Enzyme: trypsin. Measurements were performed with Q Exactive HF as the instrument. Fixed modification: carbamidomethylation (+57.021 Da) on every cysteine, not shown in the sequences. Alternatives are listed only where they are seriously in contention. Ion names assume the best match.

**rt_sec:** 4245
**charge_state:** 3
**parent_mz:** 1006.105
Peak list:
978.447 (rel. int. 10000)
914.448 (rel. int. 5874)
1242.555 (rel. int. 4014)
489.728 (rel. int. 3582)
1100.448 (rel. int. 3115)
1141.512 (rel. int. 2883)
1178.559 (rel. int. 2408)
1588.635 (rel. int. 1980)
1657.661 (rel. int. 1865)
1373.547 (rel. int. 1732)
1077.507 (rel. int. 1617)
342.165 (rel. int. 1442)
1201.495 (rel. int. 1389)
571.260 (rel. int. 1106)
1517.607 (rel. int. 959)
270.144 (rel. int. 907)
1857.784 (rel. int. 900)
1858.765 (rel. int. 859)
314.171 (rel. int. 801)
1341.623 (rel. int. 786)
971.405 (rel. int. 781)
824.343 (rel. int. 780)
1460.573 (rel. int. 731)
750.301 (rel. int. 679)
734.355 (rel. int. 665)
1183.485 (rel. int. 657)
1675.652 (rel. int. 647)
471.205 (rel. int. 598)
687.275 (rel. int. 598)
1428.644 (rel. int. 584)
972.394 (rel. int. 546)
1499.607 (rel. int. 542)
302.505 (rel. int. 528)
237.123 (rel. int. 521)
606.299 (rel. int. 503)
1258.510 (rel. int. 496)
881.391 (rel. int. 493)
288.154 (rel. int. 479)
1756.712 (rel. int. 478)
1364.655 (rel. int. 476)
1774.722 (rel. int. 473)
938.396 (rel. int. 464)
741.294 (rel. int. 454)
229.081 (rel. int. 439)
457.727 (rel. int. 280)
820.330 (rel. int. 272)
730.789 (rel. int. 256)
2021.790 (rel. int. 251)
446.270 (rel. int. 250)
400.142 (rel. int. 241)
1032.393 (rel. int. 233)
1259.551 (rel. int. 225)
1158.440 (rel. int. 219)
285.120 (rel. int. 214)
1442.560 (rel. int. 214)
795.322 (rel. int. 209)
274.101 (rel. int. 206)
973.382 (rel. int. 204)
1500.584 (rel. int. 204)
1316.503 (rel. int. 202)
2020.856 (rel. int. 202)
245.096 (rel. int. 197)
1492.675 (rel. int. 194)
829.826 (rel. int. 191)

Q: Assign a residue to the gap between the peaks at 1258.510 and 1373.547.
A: The gap equals 115.037 and corresponds to aspartate (D), which has a residue mass of 115.027.

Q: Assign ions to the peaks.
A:
ion	m/z
b2	229.081
internal PM(ox)	245.096
internal SVT-H2O	270.144
internal TGD	274.101
internal SVT	288.154
a3	314.171
b3	342.165
y4	446.270
y8-CH4SO++	457.727
b4	471.205
y8++	489.728
y9++	571.260
y5	606.299
b6	687.275
b13++	730.789
y6	734.355
b14-H2O++	750.301
b7	824.343
y7	881.391
y8-CH4SO	914.448
b18++	938.396
b8	971.405
y8	978.447
y9-CH4SO	1077.507
b9	1100.448
y9	1141.512
y10-CH4SO	1178.559
b10-H2O	1183.485
b10	1201.495
y10	1242.555
b11	1258.510
y11	1341.623
y12-CH4SO	1364.655
b12	1373.547
y12	1428.644
b13-H2O	1442.560
b13	1460.573
b14-H2O	1499.607
b14	1517.607
b15	1588.635
b16-H2O	1657.661
b16	1675.652
b17-H2O	1756.712
b17	1774.722
b18-H2O	1857.784
b19-H2O	2020.856

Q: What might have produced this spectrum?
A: {"(ac)-ADIEDTHFETGDSGASVTYPM(ox)QCSALR": 0.99}

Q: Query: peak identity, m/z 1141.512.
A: The m/z 1141.512 peak is y9, meaning the last 9 residues (YPMQCSALR), charge 1+.